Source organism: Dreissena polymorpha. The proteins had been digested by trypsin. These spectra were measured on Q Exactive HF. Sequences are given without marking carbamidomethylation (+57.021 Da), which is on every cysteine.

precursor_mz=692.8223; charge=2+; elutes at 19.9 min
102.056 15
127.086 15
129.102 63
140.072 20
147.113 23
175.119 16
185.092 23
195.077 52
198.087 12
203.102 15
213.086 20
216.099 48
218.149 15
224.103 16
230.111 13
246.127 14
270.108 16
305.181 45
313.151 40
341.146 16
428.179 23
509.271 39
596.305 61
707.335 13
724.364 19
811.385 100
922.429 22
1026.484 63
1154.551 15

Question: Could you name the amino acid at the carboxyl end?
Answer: It is lysine (K).

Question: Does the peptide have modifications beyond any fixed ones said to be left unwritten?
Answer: Nope.

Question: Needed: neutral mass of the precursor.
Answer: 1383.630 Da; that is (m/z − 1.00728) times 2.

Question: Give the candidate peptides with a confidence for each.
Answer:
1. ETGASQSQSGFSAK, high

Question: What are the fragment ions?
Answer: 1026.484 y10 | 129.102 y1-H2O | 596.305 y6 | 216.099 SQ internal | 305.181 y3 | 509.271 y5 | 147.113 y1 | 428.179 b5-H2O | 922.429 y9-NH3 | 213.086 b2-H2O | 724.364 y7 | 341.146 b4-H2O | 270.108 b3-H2O | 102.056 a1 | 203.102 a2 | 1154.551 y12 | 218.149 y2 | 230.111 TGA internal | 707.335 y7-NH3 | 198.087 SQ-H2O internal

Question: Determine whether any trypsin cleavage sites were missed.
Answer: None were missed.

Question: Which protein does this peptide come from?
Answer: Uncharacterized protein (DPMN_117003, A0A9D4KP16), residues 400 to 413.

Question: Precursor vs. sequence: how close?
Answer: With a calculated m/z of 692.8206, the error comes to +2.5 ppm.